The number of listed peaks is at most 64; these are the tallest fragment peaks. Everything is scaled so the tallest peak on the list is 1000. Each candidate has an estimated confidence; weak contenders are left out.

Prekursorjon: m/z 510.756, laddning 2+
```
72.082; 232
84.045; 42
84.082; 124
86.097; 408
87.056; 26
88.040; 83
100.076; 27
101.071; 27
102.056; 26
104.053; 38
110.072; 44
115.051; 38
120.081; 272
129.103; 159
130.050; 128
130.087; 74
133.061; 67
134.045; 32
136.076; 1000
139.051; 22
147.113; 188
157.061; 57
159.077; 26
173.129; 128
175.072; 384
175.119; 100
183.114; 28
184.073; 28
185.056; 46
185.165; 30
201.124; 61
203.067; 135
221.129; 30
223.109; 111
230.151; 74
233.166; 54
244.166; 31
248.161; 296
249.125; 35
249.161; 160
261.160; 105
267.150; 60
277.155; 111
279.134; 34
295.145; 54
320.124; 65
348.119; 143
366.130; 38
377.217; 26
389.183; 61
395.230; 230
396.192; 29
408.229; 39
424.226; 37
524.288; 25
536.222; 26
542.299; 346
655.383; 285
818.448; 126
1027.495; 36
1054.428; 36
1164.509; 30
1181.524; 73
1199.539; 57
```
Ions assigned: imm K-NH3 at 84.082 | imm L/I at 86.097 | a1 at 88.040 | imm F at 120.081 | y1-H2O at 129.103 | y1-NH3 at 130.087 | imm Y at 136.076 | y1 at 147.113 | a2 at 175.072 | b2-H2O at 185.056 | b2 at 203.067 | internal-FT-CO at 221.129 | y2-H2O at 230.151 | internal-LF-CO at 233.166 | y2 at 248.161 | internal-FT at 249.125 | internal-YL-CO at 249.161 | internal-LF at 261.160 | internal-FF-CO at 267.150 | internal-YL at 277.155 | internal-FF at 295.145 | b3-H2O at 348.119 | b3 at 366.130 | y3-H2O at 377.217 | y3 at 395.230 | internal-FFT at 396.192 | internal-LFF at 408.229 | internal-YLF at 424.226 | y4-H2O at 524.288 | y4 at 542.299 | y5 at 655.383 | y6 at 818.448
Putative peptide: DSYLFFTK, confident, 99%
PTMs: none
Chemical formula: C50H69N9O14
Matched intensity: 75%
Bonds covered: 6 of 7
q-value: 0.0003
Source protein: Chromatin structure-remodeling complex protein RSC7 (SMACR_00826, A0A8S9A3B6)
Position in protein: 212-219
Species: Sordaria macrospora
Observed mass: 1019.497 Da

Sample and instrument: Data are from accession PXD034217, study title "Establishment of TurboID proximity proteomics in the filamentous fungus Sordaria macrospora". The sample was prepared from Sordaria macrospora. Sample details: material: mycelium; medium: Sordaria Westergaard's medium with 50 nM biotin and 40 mg/L arginine; time: 4 days growth; treatment: biotin boost 10 µM, 30 min; extract: biotin affinity purification (Strep-Tactin). The proteins had been digested by trypsin. Data acquired on Q Exactive HF. Charge deconvolution was applied to those fragments whose charge was readable.